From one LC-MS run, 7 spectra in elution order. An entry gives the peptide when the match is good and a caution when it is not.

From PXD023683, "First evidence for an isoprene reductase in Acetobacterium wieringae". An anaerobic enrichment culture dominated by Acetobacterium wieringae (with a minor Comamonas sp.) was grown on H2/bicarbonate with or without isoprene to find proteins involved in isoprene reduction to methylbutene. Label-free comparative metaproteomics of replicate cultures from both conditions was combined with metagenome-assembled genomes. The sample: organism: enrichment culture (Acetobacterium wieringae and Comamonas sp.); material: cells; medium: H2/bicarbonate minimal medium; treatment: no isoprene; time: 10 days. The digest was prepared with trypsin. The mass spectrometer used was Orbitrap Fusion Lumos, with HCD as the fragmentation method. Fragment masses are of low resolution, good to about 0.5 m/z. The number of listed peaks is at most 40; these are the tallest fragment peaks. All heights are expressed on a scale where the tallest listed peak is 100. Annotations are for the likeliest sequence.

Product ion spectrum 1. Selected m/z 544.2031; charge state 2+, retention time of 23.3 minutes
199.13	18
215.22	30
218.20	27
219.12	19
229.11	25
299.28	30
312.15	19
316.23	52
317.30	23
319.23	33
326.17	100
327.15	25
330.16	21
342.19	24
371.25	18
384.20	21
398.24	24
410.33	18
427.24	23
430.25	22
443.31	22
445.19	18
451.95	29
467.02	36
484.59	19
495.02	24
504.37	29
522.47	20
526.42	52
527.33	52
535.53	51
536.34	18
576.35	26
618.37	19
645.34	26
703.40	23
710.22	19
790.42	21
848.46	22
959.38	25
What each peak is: nothing assigned
Peptide matches: unidentified
Observed mass: 1086.392 Da

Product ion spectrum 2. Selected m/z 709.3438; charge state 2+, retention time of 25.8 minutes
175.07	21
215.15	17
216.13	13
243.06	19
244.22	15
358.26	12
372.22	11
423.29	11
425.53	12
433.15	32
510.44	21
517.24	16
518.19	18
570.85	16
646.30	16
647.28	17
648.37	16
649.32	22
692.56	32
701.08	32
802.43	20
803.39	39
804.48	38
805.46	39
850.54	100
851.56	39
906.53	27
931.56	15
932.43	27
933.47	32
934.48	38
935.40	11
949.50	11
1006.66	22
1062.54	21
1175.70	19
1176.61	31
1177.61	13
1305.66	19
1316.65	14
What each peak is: nothing assigned
Peptide matches: unknown
Observed mass: 1416.673 Da

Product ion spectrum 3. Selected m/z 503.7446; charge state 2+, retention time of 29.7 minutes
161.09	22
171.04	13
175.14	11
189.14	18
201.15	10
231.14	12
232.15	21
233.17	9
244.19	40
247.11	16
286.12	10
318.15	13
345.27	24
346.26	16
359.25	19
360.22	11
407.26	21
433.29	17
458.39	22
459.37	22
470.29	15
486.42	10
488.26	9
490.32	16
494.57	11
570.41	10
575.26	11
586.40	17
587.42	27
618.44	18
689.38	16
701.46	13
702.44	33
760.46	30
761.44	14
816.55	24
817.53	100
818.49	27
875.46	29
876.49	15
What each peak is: 175.14: y(1); 359.25: y(3); 490.32: y(4); 618.44: y(5); 689.38: y(6); 345.27: y(6)++; 760.46: y(7); 875.46: y(8); 247.11: b(2); 318.15: b(3); 876.49: y(8) iso1
Peptide matches:
#1 MDAAQMIAR (confidence 0.99)
Mass error: +1.1 ppm
Observed mass: 1005.475 Da

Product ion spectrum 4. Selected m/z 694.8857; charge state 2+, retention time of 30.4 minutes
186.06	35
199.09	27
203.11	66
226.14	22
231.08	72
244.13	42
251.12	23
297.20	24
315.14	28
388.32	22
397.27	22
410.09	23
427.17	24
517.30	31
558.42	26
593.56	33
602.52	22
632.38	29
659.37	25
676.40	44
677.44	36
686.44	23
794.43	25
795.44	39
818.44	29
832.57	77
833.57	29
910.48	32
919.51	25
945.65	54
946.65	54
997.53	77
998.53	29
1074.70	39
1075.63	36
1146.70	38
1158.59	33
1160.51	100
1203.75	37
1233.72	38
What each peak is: 388.32: y(3); 602.52: y(5); 832.57: y(7); 945.65: y(8); 1074.70: y(9); 1203.75: y(10); 659.37: y(11)++; 186.06: b(2); 315.14: b(3); 297.20: b(3)-H2O; 427.17: b(4)-NH3; 833.57: y(7) iso1
Peptide matches:
#1 ANEELTETLLKK (confidence 0.98)
Mass error: +0.7 ppm
Observed mass: 1387.757 Da

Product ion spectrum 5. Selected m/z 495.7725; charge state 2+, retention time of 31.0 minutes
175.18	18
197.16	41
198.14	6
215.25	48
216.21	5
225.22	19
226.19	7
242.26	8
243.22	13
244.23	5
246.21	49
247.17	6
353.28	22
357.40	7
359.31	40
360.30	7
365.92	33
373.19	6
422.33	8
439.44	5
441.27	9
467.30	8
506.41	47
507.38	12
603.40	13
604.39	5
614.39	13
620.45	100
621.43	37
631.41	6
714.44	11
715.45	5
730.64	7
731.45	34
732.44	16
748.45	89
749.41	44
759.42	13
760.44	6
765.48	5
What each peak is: 175.18: y(1); 246.21: y(2); 359.31: y(3); 506.41: y(4); 620.45: y(5); 748.45: y(6); 243.22: b(2); 603.40: y(5)-NH3; 225.22: b(2)-H2O; 353.28: b(3)-H2O; 467.30: b(4)-H2O; 614.39: b(5)-H2O; 215.25: a(2); 360.30: y(3) iso1; 507.38: y(4) iso1; 621.43: y(5) iso1; 749.41: y(6) iso1
Peptide matches:
#1 ELQNFIAR (confidence 0.98)
Mass error: +1.0 ppm
Observed mass: 989.530 Da

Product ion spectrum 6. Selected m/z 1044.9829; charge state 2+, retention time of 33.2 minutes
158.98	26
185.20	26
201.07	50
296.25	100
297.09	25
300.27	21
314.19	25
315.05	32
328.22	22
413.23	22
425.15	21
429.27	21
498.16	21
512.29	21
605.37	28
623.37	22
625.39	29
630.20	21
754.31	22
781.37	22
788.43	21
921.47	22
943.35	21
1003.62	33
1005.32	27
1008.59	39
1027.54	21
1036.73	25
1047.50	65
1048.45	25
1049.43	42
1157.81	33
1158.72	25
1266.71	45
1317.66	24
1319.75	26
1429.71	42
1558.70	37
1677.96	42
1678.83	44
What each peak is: nothing assigned
Peptide matches: not identified
Observed mass: 2087.951 Da

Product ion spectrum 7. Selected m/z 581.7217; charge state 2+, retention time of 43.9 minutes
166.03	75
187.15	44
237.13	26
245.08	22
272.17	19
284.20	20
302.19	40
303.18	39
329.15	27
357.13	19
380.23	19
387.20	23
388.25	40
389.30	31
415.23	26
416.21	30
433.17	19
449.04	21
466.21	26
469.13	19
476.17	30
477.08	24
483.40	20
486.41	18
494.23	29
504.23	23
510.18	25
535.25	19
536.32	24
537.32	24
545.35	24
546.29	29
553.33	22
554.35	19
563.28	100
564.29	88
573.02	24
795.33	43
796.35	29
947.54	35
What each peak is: nothing assigned
Peptide matches: unknown
Observed mass: 1161.429 Da